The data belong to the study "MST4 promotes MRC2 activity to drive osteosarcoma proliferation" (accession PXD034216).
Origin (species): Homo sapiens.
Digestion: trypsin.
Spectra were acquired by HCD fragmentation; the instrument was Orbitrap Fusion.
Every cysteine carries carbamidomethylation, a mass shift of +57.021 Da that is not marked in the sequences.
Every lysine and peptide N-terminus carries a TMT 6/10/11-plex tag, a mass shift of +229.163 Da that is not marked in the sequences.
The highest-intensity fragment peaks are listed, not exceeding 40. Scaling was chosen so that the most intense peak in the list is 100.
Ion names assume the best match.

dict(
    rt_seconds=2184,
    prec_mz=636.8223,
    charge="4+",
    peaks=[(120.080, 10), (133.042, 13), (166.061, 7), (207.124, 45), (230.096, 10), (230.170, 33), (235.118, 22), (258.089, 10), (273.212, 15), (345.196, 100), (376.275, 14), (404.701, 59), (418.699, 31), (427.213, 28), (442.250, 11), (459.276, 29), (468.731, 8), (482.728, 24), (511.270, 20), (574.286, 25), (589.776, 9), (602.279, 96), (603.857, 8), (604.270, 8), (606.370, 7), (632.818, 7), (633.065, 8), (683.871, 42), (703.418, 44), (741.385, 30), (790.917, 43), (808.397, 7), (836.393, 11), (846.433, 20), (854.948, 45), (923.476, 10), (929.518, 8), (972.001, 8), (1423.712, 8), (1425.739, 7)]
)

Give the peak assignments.
376.275  y1 +K
606.370  y3 +TE
703.418  y4 +P
603.857  y8++
683.871  y9++ +C
741.385  y10++ +D
790.917  y11++ +V
854.948  y12++ +Q
923.476  y13++ +H
972.001  y14++ +P
345.196  b1 +D
442.250  b2 +P
602.279  b3 +C
836.393  b5 +PH
418.699  b5++
482.728  b6++ +Q
589.776  b8++ +VD
929.518  y6-NH3
846.433  y12-NH3++
574.286  a3
808.397  a5
207.124  int PH-CO
230.096  int PC-CO
235.118  int PH
258.089  int PC
120.080  F immonium
133.042  C(cam) immonium
230.170  whole tag

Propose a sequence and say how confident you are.
DPCPHQVDCFLSRPTEK
Match probability: 99%

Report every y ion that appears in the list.
y1, y3, y4, y8, y9, y10, y11, y12, y13 and y14.